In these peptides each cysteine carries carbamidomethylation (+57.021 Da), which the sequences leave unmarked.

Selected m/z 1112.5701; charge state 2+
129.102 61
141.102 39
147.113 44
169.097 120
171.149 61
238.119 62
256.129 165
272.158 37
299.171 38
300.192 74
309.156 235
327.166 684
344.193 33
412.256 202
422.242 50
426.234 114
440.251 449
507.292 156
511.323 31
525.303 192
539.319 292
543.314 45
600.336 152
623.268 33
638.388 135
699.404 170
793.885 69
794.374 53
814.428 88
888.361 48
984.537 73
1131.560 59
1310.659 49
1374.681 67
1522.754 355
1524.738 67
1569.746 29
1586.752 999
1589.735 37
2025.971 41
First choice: VVPASAIPDGWM[Oxidation]GLDVGPDAIK (99%)
Monoisotopic mass: 2223.1246 Da; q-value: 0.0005; Protein's organism: Brachypodium distachyon; Observed mass: 2223.126 Da
Marked peaks: 129.102 y1-H2O, 141.102 internal PA-CO, 147.113 y1, 169.097 internal PA, 171.149 a2, 238.119 internal PAS-H2O, 256.129 internal PAS, 272.158 internal SAI, 327.166 internal PASA, 440.251 internal PASAI, 507.292 b6-H2O, 525.303 b6, 543.314 y5, 600.336 y6, 638.388 b7, 699.404 y7, 793.885 y15++, 814.428 y8, 984.537 y10, 1374.681 y13, 1522.754 y15-CH4SO, 1586.752 y15

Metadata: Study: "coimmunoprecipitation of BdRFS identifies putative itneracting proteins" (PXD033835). In terms of species, the sample is from Brachypodium distachyon. The sample: material: leaf; health: healthy; extract: co-immunoprecipitation eluate, in-gel trypsin digest. For digestion, trypsin was used. Spectra were acquired on Q Exactive HF. The peak lists were processed by MaxQuant, which moves fragments of known charge to their 1+ m/z.